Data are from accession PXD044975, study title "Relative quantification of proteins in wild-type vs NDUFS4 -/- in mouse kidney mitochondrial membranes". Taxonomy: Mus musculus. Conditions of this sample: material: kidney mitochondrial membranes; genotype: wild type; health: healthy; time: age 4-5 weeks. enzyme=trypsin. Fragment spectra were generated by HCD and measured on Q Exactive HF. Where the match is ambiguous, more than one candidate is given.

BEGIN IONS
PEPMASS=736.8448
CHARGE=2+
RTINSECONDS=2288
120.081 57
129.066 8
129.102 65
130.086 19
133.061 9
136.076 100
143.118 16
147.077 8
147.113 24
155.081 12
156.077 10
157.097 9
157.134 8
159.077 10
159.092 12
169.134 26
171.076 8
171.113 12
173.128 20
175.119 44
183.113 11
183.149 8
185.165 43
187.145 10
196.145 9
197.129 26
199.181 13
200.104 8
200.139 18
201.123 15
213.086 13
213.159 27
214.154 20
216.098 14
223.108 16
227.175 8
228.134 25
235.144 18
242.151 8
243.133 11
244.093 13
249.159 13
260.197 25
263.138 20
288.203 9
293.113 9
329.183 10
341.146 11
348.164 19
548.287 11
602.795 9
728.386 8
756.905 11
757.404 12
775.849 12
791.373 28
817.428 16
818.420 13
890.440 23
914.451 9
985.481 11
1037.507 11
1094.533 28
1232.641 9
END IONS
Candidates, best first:
* YSQGFVNEEMIR | very strong
Error: -1.0 ppm
Taxon: Mus musculus
Cleavage: one end was not made by the enzyme
Residues whose order the peaks leave open: Y1-Q3, N7-E8, E9-M10
Identified fragments:
y1 175.12
y2 288.20
y4 548.29
y6 791.37
y7 890.44
y8 1037.51
y9 1094.53
y10-H2O++ 602.80
a2 223.11
imm. F 120.08
imm. Y 136.08